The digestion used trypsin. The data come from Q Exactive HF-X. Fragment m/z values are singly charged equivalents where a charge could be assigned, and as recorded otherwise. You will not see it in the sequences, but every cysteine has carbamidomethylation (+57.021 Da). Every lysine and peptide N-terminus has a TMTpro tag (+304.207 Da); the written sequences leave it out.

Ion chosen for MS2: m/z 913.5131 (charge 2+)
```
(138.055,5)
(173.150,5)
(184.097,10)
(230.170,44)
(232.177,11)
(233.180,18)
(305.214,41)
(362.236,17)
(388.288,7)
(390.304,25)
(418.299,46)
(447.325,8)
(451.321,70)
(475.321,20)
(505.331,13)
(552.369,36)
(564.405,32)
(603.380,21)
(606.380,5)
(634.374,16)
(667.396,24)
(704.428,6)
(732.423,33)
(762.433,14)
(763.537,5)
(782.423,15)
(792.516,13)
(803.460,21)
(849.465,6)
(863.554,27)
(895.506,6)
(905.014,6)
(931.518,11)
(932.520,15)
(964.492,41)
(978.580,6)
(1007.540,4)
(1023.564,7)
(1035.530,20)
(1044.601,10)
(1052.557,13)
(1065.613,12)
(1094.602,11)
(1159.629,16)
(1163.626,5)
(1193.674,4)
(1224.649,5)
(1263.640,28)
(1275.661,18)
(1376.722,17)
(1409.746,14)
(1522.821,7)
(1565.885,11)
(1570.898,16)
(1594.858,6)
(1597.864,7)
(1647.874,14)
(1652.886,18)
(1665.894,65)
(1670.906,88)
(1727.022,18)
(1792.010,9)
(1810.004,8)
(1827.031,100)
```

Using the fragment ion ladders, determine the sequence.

For precursor m/z 913.5131 and charge 2+: neutral mass 1825.012 Da.

Series: y; read from: C-terminus; start: water plus a proton (19.018):
y1 451.321: +432.303 = K(+304.21)
y2 552.369: +101.048 = T
y3 667.396: +115.027 = D
y4 782.423: +115.027 = D
y5 895.506: +113.083 = L/I
y6 1023.564: +128.058 = Q
y7 1094.602: +71.038 = A
Step from the last y ion to MH+: 731.42 = an open gap

Reading the b ions from the N-terminus, with a proton (1.007) as the start:
b1 362.236: +361.229 = G with the terminal +304.21
b2 475.321: +113.085 = L/I
b3 603.380: +128.059 = Q
b4 732.423: +129.043 = E
b5 803.460: +71.037 = A
b6 931.518: +128.058 = Q
b7 1044.601: +113.083 = L/I
b8 1159.629: +115.028 = D
Subtract the last b ion from the whole peptide (MH+, less water): 648.38 = an open gap

Spectrum assigned to GLQEAQLDDTK (calc. 1825.008 Da). Telling L from I takes more than these masses.

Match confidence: 0.99
Fragment assignments: 305.214 (intact tag), 362.236 (b(1)+), 447.325 (a(2)+), 451.321 (y(1)+), 475.321 (b(2)+), 552.369 (y(2)+), 603.380 (b(3)+), 667.396 (y(3)+), 704.428 (a(4)+), 732.423 (b(4)+), 782.423 (y(4)+), 803.460 (b(5)+), 895.506 (y(5)+), 931.518 (b(6)+), 1023.564 (y(6)+), 1044.601 (b(7)+), 1094.602 (y(7)+), 1159.629 (b(8)+)